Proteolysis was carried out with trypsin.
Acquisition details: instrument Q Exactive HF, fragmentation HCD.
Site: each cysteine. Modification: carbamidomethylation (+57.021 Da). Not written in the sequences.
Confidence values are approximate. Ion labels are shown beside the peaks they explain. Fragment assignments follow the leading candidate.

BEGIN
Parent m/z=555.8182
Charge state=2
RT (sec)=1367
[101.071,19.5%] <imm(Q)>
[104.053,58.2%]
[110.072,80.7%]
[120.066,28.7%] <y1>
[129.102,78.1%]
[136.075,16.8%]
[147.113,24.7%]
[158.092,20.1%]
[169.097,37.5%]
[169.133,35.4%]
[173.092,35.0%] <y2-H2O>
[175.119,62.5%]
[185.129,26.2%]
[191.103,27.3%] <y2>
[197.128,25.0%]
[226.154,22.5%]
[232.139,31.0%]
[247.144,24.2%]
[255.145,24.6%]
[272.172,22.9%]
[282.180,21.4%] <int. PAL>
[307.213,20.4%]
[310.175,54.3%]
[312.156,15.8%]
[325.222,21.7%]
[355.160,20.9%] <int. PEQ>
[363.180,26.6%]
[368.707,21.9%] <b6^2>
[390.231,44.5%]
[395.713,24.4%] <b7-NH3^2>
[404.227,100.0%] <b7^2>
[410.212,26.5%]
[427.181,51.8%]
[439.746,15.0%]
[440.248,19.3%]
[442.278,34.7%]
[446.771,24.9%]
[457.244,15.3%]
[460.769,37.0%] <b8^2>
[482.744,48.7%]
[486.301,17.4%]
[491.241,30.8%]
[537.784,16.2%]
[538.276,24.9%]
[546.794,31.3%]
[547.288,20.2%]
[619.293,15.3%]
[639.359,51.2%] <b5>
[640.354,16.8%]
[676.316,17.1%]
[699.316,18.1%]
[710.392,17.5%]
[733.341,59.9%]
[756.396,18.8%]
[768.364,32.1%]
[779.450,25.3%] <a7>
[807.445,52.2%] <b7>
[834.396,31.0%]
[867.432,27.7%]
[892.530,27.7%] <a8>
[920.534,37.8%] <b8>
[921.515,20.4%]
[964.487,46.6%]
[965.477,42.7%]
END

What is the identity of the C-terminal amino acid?
Threonine, T.

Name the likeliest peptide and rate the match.
KRPEQPALAT
Certainty: 99%

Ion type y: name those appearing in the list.
y1 and y2.

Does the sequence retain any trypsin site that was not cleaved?
1, after K1.

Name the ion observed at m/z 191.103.
The identity of the m/z 191.103 peak is y2: the last 2 residues (AT), charge 1+.